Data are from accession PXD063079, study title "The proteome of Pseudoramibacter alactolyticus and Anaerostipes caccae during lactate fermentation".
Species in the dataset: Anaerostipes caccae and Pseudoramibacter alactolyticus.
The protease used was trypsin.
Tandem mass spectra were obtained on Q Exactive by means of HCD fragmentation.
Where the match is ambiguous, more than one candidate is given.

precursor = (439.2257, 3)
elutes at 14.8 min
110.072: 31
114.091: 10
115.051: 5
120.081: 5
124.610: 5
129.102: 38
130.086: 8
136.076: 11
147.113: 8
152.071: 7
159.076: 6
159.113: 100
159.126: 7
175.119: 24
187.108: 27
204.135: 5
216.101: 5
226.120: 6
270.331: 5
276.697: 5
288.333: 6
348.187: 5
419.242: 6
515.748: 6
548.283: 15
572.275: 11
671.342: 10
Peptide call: SVVSGNTVSHSNK
Posterior probability: 0.99
Elemental formula: C53H90N18O21
Observed mass: 1314.655 Da
Residues the ladder does not order: S1-V2, S4-T7, S9-H10, S11-N12
Ions assigned: immonium H (110.072) | y1-H2O (129.102) | y1-NH3 (130.086) | y1 (147.113) | a2 (159.113) | b2 (187.108) | y3 (348.187) | y10 2+ (515.748) | y5 (572.275) | y6 (671.342)